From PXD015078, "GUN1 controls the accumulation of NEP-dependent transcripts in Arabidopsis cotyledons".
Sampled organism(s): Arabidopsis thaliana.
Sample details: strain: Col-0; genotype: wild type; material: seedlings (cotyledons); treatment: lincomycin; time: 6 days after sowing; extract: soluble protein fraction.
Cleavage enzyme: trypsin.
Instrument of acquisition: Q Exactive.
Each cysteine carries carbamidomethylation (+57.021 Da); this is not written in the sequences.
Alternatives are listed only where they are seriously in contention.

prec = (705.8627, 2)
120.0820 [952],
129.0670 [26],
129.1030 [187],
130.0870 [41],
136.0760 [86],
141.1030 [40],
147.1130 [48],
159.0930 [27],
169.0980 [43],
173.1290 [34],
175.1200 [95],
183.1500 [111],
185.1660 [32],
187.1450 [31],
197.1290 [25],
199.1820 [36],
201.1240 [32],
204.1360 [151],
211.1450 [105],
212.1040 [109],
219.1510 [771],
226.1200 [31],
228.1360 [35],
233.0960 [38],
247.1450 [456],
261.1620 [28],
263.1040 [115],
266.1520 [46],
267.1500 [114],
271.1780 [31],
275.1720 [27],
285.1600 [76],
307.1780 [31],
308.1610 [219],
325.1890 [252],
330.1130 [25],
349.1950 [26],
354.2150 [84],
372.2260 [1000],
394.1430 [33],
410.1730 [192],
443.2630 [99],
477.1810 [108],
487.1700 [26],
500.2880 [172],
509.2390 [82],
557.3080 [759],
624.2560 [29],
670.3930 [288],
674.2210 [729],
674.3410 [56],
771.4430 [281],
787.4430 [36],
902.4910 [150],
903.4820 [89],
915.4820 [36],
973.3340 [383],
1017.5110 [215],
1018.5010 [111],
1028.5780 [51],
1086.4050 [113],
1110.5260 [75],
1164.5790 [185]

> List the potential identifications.
  VFFDMTIGGAPAGK [very high]

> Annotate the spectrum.
- y4, 372.2260
- immonium F, 120.0820
- a2, 219.1510
- y7, 557.3080
- b2, 247.1450
- y8, 670.3930
- y9, 771.4430
- y11, 1017.5110
- int(FFD), 410.1730
- y1-H2O, 129.1030
- y12, 1164.5790
- y6, 500.2880
- y2, 204.1360
- y10, 902.4910
- int(FD), 263.1040
- y5, 443.2630
- y4-H2O, 354.2150
- b4, 509.2390
- y1, 147.1130
- int(AP), 169.0980
- y1-NH3, 130.0870
- int(AP-CO), 141.1030
- int(MT), 233.0960
- int(IGG), 228.1360
- int(FDM), 394.1430
- int(GAP), 226.1200
- y3, 275.1720
- int(GA), 129.0670

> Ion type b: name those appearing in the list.
b2 and b4.

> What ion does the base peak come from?
The peak at m/z 372.2260 belongs to y4, i.e. the last 4 residues (PAGK), charge 1+.